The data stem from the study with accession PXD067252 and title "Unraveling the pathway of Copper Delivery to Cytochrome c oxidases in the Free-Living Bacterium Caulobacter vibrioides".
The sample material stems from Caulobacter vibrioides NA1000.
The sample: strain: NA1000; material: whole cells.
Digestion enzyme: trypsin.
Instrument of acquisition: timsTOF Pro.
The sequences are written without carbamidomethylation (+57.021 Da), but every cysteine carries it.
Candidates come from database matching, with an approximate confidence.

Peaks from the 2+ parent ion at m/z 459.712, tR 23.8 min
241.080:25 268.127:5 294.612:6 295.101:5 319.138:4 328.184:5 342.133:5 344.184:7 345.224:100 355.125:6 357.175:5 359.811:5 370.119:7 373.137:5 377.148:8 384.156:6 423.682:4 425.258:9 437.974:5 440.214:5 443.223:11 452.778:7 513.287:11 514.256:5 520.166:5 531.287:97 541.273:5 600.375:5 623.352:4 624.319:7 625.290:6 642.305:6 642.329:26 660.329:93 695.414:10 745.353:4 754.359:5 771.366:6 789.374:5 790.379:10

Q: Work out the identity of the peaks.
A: 345.224: y3; 531.287: y5; 660.329: y6; 789.374: y7; 443.223: y4-NH3; 513.287: y5-H2O; 514.256: y5-NH3; 642.329: y6-H2O; 771.366: y7-H2O; 241.080: b2-H2O; 370.119: b3-H2O; 357.175: int(ADGL); 373.137: int(EADG)

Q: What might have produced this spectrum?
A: EEEADGLR (near certain, 99%)